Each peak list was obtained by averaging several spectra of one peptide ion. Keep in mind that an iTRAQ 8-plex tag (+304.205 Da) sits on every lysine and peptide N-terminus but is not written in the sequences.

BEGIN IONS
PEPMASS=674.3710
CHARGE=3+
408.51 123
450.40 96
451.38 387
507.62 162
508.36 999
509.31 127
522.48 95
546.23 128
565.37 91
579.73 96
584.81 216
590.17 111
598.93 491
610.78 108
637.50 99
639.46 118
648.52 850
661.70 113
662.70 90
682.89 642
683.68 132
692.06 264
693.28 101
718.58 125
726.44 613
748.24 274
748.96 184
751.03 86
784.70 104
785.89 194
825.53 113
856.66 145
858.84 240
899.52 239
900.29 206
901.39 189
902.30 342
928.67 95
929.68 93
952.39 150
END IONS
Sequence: TIFGDNPFVSMGK
P(correct): 0.99
Molecular formula: C78[13C]14H145N21[15N]2O25S | Explained intensity: 53% | Cleavages seen: 5 of 12
Ion assignments: 451.38 [y1]; 508.36 [y2]; 639.46 [y3]; 726.44 [y4]; 825.53 [y5]; 598.93 [b8++]; 648.52 [b9++]; 692.06 [b10++]; 785.89 [b12++]; 682.89 [b10-H2O++]; 509.31 [y2 iso1]

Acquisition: The sample analysed here came from Arabidopsis thaliana. Precursor fragmentation: CID. Fragment masses are of low resolution, good to about 0.5 m/z.